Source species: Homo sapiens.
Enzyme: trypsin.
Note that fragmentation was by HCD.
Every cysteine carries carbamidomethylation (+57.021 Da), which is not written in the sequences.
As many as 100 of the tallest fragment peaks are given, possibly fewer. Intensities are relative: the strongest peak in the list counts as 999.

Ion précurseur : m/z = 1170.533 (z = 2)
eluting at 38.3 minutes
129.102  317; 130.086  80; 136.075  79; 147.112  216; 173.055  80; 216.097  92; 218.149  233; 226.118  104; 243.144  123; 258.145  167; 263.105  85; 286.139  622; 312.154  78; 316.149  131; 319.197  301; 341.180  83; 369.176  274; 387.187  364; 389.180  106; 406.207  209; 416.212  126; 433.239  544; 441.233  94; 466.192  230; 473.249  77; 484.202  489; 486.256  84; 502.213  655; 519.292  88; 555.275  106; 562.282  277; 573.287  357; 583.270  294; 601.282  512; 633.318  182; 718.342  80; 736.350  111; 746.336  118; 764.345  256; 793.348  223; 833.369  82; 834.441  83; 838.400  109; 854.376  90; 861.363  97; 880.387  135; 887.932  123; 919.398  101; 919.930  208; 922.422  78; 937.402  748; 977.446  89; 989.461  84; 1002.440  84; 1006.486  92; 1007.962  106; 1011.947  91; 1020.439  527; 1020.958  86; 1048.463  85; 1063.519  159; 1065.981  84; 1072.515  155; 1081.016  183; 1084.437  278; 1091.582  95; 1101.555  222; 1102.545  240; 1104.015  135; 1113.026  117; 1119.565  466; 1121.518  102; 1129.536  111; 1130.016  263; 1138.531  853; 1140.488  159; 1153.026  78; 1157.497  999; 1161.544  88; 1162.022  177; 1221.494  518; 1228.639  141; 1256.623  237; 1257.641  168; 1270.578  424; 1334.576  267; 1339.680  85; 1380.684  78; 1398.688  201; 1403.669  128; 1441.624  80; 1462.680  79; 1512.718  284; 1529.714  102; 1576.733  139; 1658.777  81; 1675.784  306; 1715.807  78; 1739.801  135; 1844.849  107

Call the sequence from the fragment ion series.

In neutral form, the 2+ precursor at m/z 1170.533 has a mass of 2339.051 Da.

y ladder as read from the C-terminus, with water plus a proton (19.018) as the base:
y1 147.112: +128.094 = K
y2 218.149: +71.037 = A
y3 319.197: +101.048 = T
y4 433.239: +114.042 = N
y5 562.282: +129.043 = E
y6 633.318: +71.036 = A
y7 793.348: +160.030 = C(+57.02)
y8 880.387: +87.039 = S
y9 937.402: +57.015 = G
y10 1084.437: +147.035 = M(+15.99)
y11 1221.494: +137.057 = H
y12 1334.576: +113.082 = L/I
y13 1462.680: +128.104 = K
Final y -> MH+: 877.38 = a gap, not read here

Here is the b series, read from the N-terminus and starting from a proton (1.007):
b2 173.055: +172.048 = maybe D + G; order not shown
b3 286.139: +113.084 = L/I
b4 387.187: +101.048 = T
b5 502.213: +115.026 = D
b6 601.282: +99.069 = V
b7 764.345: +163.063 = Y
b9 1006.486: +242.141 = maybe E + L/I, or K + N; order not shown
b10 1119.565: +113.079 = L/I
b11 1256.623: +137.058 = H
b12 1403.669: +147.046 = M(+15.99)

The complement of y 1462.680 lies 114.04 from b 764.345: N

From these steps alone: [gap 172.048]LTDVYNKLHM[+15.9949]GSCAENTAK. Any L could be I.

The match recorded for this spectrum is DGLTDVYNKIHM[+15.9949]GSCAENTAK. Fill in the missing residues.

172.048 = DG (calculated 172.048)
Total: 2339.052 Da calculated, 2339.051 Da from the precursor.

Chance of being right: 99%
Annotation: 129.102 (y(1)-H2O) | 130.086 (y(1)-NH3) | 136.075 (imm(Y)) | 147.112 (y(1)) | 173.055 (b(2)) | 216.097 (int. NT) | 218.149 (y(2)) | 243.144 (int. NK) | 258.145 (a(3)) | 286.139 (b(3)) | 316.149 (int. TDV) | 319.197 (y(3)) | 369.176 (b(4)-H2O) | 387.187 (b(4)) | 406.207 (int. YNK) | 416.212 (y(4)-NH3) | 433.239 (y(4)) | 484.202 (b(5)-H2O) | 502.213 (b(5)) | 519.292 (int. YNKI) | 562.282 (y(5)) | 573.287 (a(6)) | 583.270 (b(6)-H2O) | 601.282 (b(6)) | 633.318 (y(6)) | 736.350 (a(7)) | 746.336 (b(7)-H2O) | 764.345 (b(7)) | 793.348 (y(7)) | 854.376 (b(15)²⁺) | 861.363 (b(8)-NH3) | 880.387 (y(8)) | 887.932 (y(16)-CH4SO²⁺) | 919.398 (y(9)-H2O) | 919.930 (y(16)²⁺) | 937.402 (y(9)) | 977.446 (y(17)²⁺) | 989.461 (b(9)-NH3) | 1002.440 (b(18)-H2O²⁺) | 1006.486 (b(9)) | 1020.439 (y(10)-CH4SO) | 1081.016 (y(20)-CH4SO²⁺) | 1084.437 (y(10)) | 1101.555 (b(10)-H2O) | 1102.545 (b(10)-NH3) | 1104.015 (y(20)-H2O²⁺) | 1113.026 (y(20)²⁺) | 1119.565 (b(10)) | 1138.531 (precursor-CH4SO²⁺) | 1157.497 (y(11)-CH4SO) | 1162.022 (precursor-NH3²⁺) | 1221.494 (y(11)) | 1256.623 (b(11)) | 1270.578 (y(12)-CH4SO) | 1334.576 (y(12)) | 1403.669 (b(12)) | 1462.680 (y(13)) | 1512.718 (y(14)-CH4SO) | 1529.714 (b(14)-H2O) | 1675.784 (y(15)-CH4SO)